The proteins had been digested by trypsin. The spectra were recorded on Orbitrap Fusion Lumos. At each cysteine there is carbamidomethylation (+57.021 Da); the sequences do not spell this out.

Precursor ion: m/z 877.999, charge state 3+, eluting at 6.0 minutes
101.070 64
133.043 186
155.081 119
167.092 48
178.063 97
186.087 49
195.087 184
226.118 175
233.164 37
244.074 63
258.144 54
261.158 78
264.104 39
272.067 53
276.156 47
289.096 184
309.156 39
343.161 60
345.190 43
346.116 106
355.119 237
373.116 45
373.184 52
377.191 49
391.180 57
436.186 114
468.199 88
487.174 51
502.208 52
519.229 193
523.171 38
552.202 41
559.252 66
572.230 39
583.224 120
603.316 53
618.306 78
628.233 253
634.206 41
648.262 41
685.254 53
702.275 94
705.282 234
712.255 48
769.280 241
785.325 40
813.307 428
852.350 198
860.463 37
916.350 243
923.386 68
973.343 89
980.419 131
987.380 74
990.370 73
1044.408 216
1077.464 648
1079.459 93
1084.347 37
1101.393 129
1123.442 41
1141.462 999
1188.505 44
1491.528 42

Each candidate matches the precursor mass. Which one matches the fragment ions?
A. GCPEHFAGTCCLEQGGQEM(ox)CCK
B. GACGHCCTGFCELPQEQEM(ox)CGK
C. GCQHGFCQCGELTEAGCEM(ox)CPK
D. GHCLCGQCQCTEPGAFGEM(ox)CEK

Candidate D. Ion types: b and y; matched: 0 for A, 2 for B, 1 for C and 20 for D.

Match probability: 99%
Interpreted peaks: {"276.16": "y2 +EK", "436.19": "y3 +C", "583.22": "y4 +M(ox)", "712.26": "y5 +E", "769.28": "y6 +G", "916.35": "y7 +F", "987.38": "y8 +A", "1044.41": "y9 +G", "1141.46": "y10 +P", "195.09": "b2 +GH", "355.12": "b3 +C", "178.06": "b3++", "468.20": "b4 +L", "628.23": "b5 +C", "685.25": "b6 +G", "813.31": "b7 +Q", "973.34": "b8 +C", "487.17": "b8++", "1101.39": "b9 +Q", "1491.53": "b12 +CTE", "258.14": "y2-H2O", "648.26": "y5-CH4SO", "705.28": "y6-CH4SO", "852.35": "y7-CH4SO", "923.39": "y8-CH4SO", "1077.46": "y10-CH4SO", "1123.44": "y10-H2O", "167.09": "a2", "155.08": "internal PG", "186.09": "internal GQ", "226.12": "internal PGA", "289.10": "internal QC", "346.12": "internal CGQ", "373.18": "internal PGAF", "559.25": "internal PGAFGE", "101.07": "immonium Q", "133.04": "immonium C(cam)"}